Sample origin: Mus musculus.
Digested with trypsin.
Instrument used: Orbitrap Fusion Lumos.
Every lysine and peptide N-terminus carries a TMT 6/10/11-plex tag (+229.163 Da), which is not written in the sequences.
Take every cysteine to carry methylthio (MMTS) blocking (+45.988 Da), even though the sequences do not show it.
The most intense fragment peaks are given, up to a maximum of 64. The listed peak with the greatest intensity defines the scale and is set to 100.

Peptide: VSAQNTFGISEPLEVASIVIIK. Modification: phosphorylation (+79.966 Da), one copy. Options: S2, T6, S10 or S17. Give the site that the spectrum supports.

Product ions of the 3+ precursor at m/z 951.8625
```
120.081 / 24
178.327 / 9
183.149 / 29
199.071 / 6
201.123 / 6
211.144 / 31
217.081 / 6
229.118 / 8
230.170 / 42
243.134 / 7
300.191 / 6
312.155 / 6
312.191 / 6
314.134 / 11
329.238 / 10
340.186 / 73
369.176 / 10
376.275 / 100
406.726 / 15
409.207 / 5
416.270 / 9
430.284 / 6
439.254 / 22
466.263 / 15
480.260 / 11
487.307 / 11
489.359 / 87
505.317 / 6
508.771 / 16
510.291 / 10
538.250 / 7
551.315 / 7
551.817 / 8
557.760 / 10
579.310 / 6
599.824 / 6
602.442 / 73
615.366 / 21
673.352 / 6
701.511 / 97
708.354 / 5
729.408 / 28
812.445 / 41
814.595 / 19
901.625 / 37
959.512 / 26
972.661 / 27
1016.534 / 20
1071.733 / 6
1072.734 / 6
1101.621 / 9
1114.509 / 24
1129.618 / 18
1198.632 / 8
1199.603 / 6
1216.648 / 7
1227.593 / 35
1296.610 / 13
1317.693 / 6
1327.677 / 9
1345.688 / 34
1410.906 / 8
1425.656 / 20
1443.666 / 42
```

The fragment evidence, b3 at 487.307, b4 at 615.366 and b5 at 729.408, agrees with T6 but not with S2. Evidence: b8 at 1114.509 and b9 at 1227.593. Fits T6. Does not fit S10. The evidence from y6 at 901.625, b9 at 1227.593 and b11 at 1443.666 fits T6 and not S17. So it is T6: VSAQNT[Phospho]FGISEPLEVASIVIIK.

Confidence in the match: very strong
Fragment assignments: imm(F) at 120.081, PL-CO internal at 183.149, SE-H2O internal at 199.071, IS internal at 201.123, PL internal at 211.144, SE internal at 217.081, EV internal at 229.118, whole tag at 230.170, LE internal at 243.134, SIV internal at 300.191, SEP internal at 314.134, b1 at 329.238, EPL internal at 340.186, y1 at 376.275, b2 at 416.270, PLEV internal at 439.254, b3 at 487.307, y2 at 489.359, PLEVA internal at 510.291, y3 at 602.442, b4 at 615.366, y4 at 701.511, b5 at 729.408, b6-H3PO4 at 812.445, y5 at 814.595, y6 at 901.625, b7-H3PO4 at 959.512, y7 at 972.661, b8-H3PO4 at 1016.534, y8 at 1071.733, y8 M+1 at 1072.734, b8 at 1114.509, b9-H3PO4 at 1129.618, a9 at 1199.603, b10-H3PO4 at 1216.648, b9 at 1227.593, b10-H2O at 1296.610, b11-H3PO4 at 1345.688, y11 at 1410.906, b11-H2O at 1425.656, b11 at 1443.666